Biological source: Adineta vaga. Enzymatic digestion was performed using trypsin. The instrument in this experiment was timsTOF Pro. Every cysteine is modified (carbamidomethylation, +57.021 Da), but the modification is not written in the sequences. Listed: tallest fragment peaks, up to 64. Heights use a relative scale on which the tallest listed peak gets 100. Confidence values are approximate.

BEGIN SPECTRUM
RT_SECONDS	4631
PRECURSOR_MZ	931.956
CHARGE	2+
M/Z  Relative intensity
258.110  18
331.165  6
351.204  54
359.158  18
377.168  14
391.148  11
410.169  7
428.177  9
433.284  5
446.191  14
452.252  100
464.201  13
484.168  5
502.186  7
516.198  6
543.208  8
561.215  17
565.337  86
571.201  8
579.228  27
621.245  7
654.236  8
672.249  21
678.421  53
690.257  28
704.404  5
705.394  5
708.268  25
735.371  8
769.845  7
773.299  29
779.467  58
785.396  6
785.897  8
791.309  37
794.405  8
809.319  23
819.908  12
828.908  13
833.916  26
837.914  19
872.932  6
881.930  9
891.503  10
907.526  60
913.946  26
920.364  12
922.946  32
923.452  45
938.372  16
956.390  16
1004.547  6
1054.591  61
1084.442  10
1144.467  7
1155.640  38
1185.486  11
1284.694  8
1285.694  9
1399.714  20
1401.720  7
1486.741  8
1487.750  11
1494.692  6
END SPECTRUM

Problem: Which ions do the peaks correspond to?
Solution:
351.204	y3 +FGK
779.467	y7
907.526	y8 +Q
1054.591	y9 +F
1155.640	y10 +T
1284.694	y11 +E
1399.714	y12 +D
1486.741	y13 +S
794.405	y14++ +T
837.914	y15++ +S
377.168	b4
464.201	b5 +S
579.228	b6 +D
708.268	b7 +E
809.319	b8 +T
956.390	b9 +F
1084.442	b10 +Q
735.371	y13-NH3++
785.396	y14-H2O++
828.908	y15-H2O++
258.110	b3-H2O
359.158	b4-H2O
446.191	b5-H2O
561.215	b6-H2O
690.257	b7-H2O
791.309	b8-H2O
938.372	b9-H2O
1494.692	b14-H2O
922.946	parent-H2O++
923.452	parent-NH3++
391.148	int STSD
785.897	y14-H2O++ iso1
1285.694	y11 iso1
1487.750	y13 iso1

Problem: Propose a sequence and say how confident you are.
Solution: TSSTSDETFQIMLAFGK 0.90

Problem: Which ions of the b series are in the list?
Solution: b4, b5, b6, b7, b8, b9 and b10.

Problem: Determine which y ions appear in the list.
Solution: y3, y7, y8, y9, y10, y11, y12, y13, y14 and y15.